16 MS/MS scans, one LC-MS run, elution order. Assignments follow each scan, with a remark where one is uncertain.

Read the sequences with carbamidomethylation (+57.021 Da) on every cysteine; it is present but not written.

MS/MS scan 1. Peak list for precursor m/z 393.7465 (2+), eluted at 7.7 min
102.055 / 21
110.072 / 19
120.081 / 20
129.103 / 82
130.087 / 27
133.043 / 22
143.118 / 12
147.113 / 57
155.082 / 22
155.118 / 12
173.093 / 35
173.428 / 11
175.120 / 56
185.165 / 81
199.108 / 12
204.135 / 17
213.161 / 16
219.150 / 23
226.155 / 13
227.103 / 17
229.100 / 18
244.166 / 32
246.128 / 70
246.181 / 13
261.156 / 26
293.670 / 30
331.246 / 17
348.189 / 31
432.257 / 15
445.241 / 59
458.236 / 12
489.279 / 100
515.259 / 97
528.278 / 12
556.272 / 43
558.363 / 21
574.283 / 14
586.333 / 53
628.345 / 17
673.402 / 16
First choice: LGIQSLR (25%) or LGLQSLR (25%)
Mass alone cannot separate the I and L versions.
Interpreted peaks, assuming the first:
a2 143.118
y1 175.120
y6 673.402

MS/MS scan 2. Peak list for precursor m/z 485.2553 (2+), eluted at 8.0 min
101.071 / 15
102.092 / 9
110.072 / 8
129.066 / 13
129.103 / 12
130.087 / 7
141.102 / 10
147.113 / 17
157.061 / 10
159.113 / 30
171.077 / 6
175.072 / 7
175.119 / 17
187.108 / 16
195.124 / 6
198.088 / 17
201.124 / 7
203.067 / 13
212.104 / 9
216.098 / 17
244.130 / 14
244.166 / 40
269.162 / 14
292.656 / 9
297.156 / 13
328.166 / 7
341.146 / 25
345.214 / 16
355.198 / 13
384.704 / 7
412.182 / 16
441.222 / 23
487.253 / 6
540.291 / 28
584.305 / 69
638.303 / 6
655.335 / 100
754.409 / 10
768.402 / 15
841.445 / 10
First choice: GASVAPNEPK (99%)
From protein: Protein SGT1 homolog B (SGT1B, Q9SUT5)
Taxon: Arabidopsis thaliana
Stretches of unproven order: G1-A2, V4-A5, N7-E8
Interpreted peaks:
a2 101.071
b2 129.066
y1-H2O 129.103
y1-NH3 130.087
y1 147.113
SV-CO internal 159.113
SV internal 187.108
b3-H2O 198.088
PN internal 212.104
b3 216.098
y2 244.166
y5++ 292.656
b4-H2O 297.156
PNE internal 341.146
y3-H2O 355.198
APNE internal 412.182
y4 487.253
y5 584.305
y7 754.409
y8 841.445

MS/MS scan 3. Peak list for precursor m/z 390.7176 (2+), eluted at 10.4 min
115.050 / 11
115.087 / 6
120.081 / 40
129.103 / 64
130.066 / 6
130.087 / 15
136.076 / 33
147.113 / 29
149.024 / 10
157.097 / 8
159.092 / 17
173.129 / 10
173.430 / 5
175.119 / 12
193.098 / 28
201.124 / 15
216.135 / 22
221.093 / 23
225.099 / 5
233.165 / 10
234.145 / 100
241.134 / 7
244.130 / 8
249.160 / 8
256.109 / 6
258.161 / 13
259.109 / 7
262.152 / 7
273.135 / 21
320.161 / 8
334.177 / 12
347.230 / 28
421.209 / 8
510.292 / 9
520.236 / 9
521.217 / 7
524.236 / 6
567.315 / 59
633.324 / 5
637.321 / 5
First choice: GGVGYISK (99%)
From protein: NADH-cytochrome b5 reductase-like protein (CBR2, P83291)
Taxon: Arabidopsis thaliana
Stretches of unproven order: none
Interpreted peaks:
b2 115.050
y1-H2O 129.103
y1-NH3 130.087
immonium Y 136.076
y1 147.113
GV internal 157.097
IS-CO internal 173.129
GY-CO internal 193.098
IS internal 201.124
y2-H2O 216.135
GY internal 221.093
y2 234.145
VGY internal 320.161
GYI internal 334.177
y3 347.230
GYIS internal 421.209
y4 510.292
y5 567.315

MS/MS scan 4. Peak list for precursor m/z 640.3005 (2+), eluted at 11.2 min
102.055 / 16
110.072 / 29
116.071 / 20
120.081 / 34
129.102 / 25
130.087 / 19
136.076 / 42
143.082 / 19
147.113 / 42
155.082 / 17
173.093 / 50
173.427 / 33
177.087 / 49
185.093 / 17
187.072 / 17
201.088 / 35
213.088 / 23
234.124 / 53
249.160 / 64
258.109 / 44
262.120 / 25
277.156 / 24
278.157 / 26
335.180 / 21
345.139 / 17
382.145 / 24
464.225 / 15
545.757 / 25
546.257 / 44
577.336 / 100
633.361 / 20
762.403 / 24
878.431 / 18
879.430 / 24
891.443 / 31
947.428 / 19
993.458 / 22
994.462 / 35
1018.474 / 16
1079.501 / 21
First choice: AEGMEESNTLAK (99%)
Stretches of unproven order: A1-E2, S7-A11
Interpreted peaks:
immonium E 102.055
y1-H2O 129.102
y1-NH3 130.087
y1 147.113
a2 173.093
b2 201.088
b3 258.109
y6 633.361
y7 762.403
y8 891.443
y10 1079.501

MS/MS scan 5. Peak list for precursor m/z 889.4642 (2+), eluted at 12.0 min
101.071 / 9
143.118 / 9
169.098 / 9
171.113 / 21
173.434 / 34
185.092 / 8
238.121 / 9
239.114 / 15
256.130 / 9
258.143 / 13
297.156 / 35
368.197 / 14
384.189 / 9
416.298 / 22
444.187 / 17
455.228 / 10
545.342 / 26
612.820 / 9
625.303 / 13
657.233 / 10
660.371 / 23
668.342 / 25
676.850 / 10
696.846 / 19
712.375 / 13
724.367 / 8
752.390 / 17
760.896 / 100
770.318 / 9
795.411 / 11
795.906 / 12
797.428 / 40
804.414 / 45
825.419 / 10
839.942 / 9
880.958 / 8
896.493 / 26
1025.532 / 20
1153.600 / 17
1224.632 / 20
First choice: VASPAQAQEVHDELRK (99%)
From protein: Triosephosphate isomerase, cytosolic (CTIMC, P48491)
Taxon: Arabidopsis thaliana
Stretches of unproven order: L14-K16
Interpreted peaks:
immonium Q 101.071
a2 143.118
PA internal 169.098
b2 171.113
SP internal 185.092
ASP-H2O internal 238.121
ASP internal 256.130
b3 258.143
PAQ internal 297.156
SPAQ internal 384.189
y3 416.298
y4 545.342
y10++ 612.820
y5 660.371
y11-NH3++ 668.342
y11++ 676.850
y12++ 712.375
y13-NH3++ 752.390
y13++ 760.896
y14-H2O++ 795.411
y14-NH3++ 795.906
y6 797.428
y14++ 804.414
y15++ 839.942
prec-NH3++ 880.958
y7 896.493
y8 1025.532
y9 1153.600
y10 1224.632

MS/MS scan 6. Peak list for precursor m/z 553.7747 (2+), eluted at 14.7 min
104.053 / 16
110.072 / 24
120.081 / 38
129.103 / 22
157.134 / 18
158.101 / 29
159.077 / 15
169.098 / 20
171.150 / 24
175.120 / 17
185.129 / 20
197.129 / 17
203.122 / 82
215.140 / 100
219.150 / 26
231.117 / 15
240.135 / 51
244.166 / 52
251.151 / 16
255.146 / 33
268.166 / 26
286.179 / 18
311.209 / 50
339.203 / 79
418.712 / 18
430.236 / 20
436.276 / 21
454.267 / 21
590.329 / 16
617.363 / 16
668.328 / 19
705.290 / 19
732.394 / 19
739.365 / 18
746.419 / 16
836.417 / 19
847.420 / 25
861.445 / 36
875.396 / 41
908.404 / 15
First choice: TGTDDSELLR (90%)
Stretches of unproven order: T1-G2, S6-L9
Interpreted peaks:
b2 159.077
y1 175.120
y5 617.363
y6 732.394
y7 847.420

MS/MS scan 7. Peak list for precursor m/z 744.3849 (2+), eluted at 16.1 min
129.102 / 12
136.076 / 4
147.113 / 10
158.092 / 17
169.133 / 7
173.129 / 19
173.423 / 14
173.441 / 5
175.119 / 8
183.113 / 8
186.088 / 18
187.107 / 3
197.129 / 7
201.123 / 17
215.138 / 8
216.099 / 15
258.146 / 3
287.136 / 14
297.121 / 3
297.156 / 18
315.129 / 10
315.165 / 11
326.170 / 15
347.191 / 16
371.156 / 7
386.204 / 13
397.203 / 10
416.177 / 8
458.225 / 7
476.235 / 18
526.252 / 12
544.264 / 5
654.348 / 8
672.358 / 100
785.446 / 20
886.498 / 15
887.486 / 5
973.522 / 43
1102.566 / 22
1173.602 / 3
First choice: VTNAESTLPVEAEK (99%)
Stretches of unproven order: V1-T2, P9-V10, A12-E13
Interpreted peaks:
y1-H2O 129.102
y1 147.113
NA-CO internal 158.092
PV-CO internal 169.133
a2 173.129
b2-H2O 183.113
NA internal 186.088
PV internal 197.129
b2 201.123
TL internal 215.138
TN internal 216.099
y2-H2O 258.146
TNA internal 287.136
NAE-H2O internal 297.121
b3-H2O 297.156
NAE internal 315.129
b3 315.165
PVE internal 326.170
y3 347.191
b4 386.204
TNAE internal 416.177
y4-H2O 458.225
y4 476.235
PVEAE internal 526.252
y6-H2O 654.348
y6 672.358
y7 785.446
y8 886.498
y9 973.522
y10 1102.566
y11 1173.602

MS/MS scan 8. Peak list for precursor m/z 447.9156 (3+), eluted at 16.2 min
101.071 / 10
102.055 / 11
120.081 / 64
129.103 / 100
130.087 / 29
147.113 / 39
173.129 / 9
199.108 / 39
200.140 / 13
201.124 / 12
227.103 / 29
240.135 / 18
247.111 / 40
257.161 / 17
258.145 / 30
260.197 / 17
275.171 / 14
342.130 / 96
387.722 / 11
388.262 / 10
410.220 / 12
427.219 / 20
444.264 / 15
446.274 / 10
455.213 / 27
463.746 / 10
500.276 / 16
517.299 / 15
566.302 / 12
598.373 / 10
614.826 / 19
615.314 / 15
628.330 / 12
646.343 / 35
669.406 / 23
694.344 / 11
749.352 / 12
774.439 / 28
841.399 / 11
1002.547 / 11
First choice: LPEDIKEEIQK (99%)
Stretches of unproven order: E8-I9
Interpreted peaks:
immonium Q 101.071
immonium E 102.055
y1-H2O 129.103
y1-NH3 130.087
y1 147.113
y2-H2O 257.161
y2-NH3 258.145
y2 275.171
PED internal 342.130
y6++ 387.722
y10+++ 410.220
a4 427.219
y7++ 444.264
b4 455.213
y4-NH3 500.276
y4 517.299
y9++ 566.302
y10++ 614.826
y5-H2O 628.330
y5 646.343
y6 774.439
y8 1002.547

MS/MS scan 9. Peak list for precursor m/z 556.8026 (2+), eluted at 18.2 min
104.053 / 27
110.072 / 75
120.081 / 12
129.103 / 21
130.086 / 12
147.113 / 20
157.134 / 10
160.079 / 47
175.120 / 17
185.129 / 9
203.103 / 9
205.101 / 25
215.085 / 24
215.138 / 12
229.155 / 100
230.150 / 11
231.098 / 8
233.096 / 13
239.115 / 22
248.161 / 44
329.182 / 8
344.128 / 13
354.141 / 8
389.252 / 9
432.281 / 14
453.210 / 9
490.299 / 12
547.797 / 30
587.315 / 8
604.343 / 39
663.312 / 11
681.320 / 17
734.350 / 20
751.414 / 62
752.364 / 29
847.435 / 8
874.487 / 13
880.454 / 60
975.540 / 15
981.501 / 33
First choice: HTDVLDAITK (99%)
Stretches of unproven order: L5-D6
Interpreted peaks:
immonium H 110.072
y1-H2O 129.103
y1-NH3 130.086
y1 147.113
y2-H2O 230.150
b2 239.115
y2 248.161
b3 354.141
y4 432.281
b4 453.210
prec-H2O++ 547.797
b6-H2O 663.312
b6 681.320
b7-H2O 734.350
b7 752.364
b8-H2O 847.435
y8 874.487
y9 975.540

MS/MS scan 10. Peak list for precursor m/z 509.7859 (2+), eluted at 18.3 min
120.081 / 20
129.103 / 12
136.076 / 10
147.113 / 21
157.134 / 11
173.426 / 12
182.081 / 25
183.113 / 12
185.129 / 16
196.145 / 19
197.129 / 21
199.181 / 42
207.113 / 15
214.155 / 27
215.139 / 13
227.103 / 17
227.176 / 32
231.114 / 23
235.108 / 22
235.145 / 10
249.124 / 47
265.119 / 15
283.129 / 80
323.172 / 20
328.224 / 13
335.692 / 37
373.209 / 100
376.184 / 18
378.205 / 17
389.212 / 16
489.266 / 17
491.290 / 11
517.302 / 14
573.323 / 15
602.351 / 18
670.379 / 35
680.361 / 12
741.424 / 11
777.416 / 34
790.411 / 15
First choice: QLPYLQEK (90%)
Stretches of unproven order: Q1-L2, L5-E7
Interpreted peaks:
y1-H2O 129.103
immonium Y 136.076
y1 147.113
a2 214.155
y6++ 389.212
y4 517.302
y5 680.361
y6 777.416

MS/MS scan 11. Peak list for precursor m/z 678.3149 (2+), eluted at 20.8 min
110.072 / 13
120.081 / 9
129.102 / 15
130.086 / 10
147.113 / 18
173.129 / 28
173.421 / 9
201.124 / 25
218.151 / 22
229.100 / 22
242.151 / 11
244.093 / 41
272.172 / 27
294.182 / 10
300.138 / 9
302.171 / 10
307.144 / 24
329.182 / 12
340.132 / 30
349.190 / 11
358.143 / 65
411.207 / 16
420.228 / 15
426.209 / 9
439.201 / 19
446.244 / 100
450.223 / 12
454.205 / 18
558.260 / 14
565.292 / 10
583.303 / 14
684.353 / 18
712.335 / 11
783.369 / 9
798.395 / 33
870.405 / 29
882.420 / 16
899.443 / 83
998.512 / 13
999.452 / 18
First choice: AGDLESAYELCK (99%)
Stretches of unproven order: A1-D3, Y8-E9
Interpreted peaks:
y1-H2O 129.102
y1-NH3 130.086
y1 147.113
b3 244.093
y2 307.144
y3 420.228
y5 712.335
y6 783.369
y7 870.405
y8 999.452

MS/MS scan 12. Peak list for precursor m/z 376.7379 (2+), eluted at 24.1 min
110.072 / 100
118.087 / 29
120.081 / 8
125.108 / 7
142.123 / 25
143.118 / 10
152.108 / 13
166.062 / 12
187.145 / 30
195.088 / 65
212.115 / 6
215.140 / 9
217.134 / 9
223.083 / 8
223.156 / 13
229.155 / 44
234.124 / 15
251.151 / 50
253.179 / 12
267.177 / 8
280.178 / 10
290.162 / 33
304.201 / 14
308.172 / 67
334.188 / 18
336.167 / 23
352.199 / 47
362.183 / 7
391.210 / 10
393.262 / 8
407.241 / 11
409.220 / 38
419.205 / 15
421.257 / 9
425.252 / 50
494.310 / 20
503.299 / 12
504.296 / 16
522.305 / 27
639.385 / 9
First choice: ALSLHVL (30%) or ALSLHVI (30%)
Mass alone cannot separate the I and L versions.
Interpreted peaks, assuming the first:
immonium H 110.072
a5 494.310
b5-H2O 504.296
b5 522.305

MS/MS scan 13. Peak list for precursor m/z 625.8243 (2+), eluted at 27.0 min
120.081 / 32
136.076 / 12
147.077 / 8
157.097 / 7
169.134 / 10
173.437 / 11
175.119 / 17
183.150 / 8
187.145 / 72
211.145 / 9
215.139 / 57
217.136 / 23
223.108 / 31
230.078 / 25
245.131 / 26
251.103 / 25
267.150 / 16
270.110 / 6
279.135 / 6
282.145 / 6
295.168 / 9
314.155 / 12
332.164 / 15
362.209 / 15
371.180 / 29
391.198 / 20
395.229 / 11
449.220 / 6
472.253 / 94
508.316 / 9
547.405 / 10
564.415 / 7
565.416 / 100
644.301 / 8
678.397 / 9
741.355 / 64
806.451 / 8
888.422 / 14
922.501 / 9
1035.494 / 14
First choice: SDELQFVGISR (90%)
Stretches of unproven order: S1-L4, F6-S10
Interpreted peaks:
immonium F 120.081
y1 175.119
y6 678.397
y7 806.451

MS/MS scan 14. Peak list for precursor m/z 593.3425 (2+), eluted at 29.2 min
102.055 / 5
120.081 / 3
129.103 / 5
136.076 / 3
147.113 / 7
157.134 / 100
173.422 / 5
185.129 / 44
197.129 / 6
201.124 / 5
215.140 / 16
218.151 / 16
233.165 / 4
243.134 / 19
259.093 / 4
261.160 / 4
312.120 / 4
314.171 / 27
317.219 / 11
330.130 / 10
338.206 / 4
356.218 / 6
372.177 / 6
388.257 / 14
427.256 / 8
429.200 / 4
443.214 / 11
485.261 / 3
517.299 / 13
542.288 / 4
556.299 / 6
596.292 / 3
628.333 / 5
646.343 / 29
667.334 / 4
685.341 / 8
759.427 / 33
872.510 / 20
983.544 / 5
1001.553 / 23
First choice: AIELLEEAVAK (99%)
Stretches of unproven order: A1-I2
Interpreted peaks:
immonium E 102.055
y1-H2O 129.103
y1 147.113
a2 157.134
b2 185.129
y2-NH3 201.124
IE-CO internal 215.140
y2 218.151
IE internal 243.134
EE internal 259.093
EEA-H2O internal 312.120
b3 314.171
y3 317.219
EEA internal 330.130
IEL-H2O internal 338.206
IEL internal 356.218
LEE internal 372.177
y4 388.257
b4 427.256
EEAV internal 429.200
LEEA internal 443.214
ELLE internal 485.261
y5 517.299
y6-H2O 628.333
y6 646.343
y7 759.427
y8 872.510
y9-H2O 983.544
y9 1001.553

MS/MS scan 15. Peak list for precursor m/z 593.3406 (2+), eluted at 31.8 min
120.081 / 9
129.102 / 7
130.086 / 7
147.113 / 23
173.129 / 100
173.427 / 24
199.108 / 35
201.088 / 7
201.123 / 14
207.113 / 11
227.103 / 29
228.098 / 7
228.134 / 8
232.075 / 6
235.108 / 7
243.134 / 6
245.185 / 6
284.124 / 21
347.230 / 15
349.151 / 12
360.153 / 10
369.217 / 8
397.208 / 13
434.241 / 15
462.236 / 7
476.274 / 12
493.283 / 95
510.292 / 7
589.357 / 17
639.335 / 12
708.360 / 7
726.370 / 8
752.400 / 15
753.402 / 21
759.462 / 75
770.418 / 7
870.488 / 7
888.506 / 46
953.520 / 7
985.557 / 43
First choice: SLPEGLLESIK (99%)
Stretches of unproven order: S1-L2, G5-L6, S9-I10
Interpreted peaks:
y1-H2O 129.102
y1-NH3 130.086
y1 147.113
a2 173.129
PE-CO internal 199.108
b2 201.123
PE internal 227.103
LE internal 243.134
PEG internal 284.124
y3 347.230
LPEG internal 397.208
y4 476.274
y9++ 493.283
PEGLL internal 510.292
y5 589.357
PEGLLE internal 639.335
y7 759.462
y8-H2O 870.488
y8 888.506
y9 985.557

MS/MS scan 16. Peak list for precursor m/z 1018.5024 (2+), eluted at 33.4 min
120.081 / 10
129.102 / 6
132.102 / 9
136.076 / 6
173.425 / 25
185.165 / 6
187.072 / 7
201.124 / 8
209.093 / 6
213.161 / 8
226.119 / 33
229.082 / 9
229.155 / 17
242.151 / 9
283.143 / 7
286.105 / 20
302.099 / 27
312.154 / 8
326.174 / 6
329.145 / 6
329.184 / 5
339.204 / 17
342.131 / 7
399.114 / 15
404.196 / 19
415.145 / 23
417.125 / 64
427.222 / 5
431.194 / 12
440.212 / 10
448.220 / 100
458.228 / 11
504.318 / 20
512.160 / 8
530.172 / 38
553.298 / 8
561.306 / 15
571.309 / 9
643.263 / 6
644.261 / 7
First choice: TPVEAATTIVEDYELPCK (60%)
Interpreted peaks:
y1-H2O 129.102
immonium Y 136.076
y3 404.196
b4 427.222

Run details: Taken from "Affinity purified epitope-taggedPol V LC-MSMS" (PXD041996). Biological source: Arabidopsis thaliana. Proteins were cut into peptides with trypsin. MS instrument: Q Exactive | fragmentation: HCD.